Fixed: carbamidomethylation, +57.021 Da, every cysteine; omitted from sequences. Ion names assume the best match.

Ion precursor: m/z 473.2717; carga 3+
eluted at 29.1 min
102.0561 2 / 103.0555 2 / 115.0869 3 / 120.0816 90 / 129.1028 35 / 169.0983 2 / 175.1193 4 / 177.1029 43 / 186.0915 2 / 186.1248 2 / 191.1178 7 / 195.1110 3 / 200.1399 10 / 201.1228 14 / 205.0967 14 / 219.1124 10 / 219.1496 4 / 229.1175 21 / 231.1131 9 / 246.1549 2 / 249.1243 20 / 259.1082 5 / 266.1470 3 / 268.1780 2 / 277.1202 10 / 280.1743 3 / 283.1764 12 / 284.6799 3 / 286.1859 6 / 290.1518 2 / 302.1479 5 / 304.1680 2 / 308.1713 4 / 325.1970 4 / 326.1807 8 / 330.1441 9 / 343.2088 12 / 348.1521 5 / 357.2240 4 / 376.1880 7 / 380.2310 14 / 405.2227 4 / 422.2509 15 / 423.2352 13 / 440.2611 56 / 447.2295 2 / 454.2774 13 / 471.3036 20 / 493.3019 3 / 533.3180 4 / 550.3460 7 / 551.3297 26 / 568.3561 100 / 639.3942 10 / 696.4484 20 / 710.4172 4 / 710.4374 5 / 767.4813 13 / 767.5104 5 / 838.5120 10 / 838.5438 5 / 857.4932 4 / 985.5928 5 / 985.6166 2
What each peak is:
y4	471.30
y5 +P	568.36
y5^2+	284.68
y6 +K	696.45
y7 +A	767.48
y8 +A	838.51
y9 +F	985.59
y9^2+	493.30
b2 +GF	205.10
b3 +V	304.17
y1-18	129.10
y2-17	286.19
y3-17	357.22
y4-17	454.28
y5-17	551.33
a2	177.10
int PA	169.10
int FA-28	191.12
int PP	195.11
int AK	200.14
int VE-28	201.12
int FA	219.11
int VE	229.12
int EF-28	249.12
int EF-18	259.11
int PPA	266.15
int EF	277.12
int FAA	290.15
int PAR	325.20
int EFA-18	330.14
int EFA	348.15
int FVE	376.19
int PPAR	422.25
immonium E	102.06
immonium F	120.08
Leading candidate: GFVEFAAKPPARK (prob. 0.99)
Mods: none | Elemental formula: C67H104N18O16 | Intensity explained: 73% | Backbone bonds with an ion: 8 of 12 | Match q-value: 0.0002 | Protein match: Paraspeckle component 1 (Pspc1, Q8R326) | Neutral mass: 1416.793 Da

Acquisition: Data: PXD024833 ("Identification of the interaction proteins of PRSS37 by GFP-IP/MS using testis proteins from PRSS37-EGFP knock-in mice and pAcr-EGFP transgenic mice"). Taxon: Mus musculus. Recorded for this sample: material: testis; genotype: pAcr-EGFP transgenic; extract: anti-GFP immunoprecipitation. Digestion was done with trypsin. Note that the instrument was TripleTOF 5600.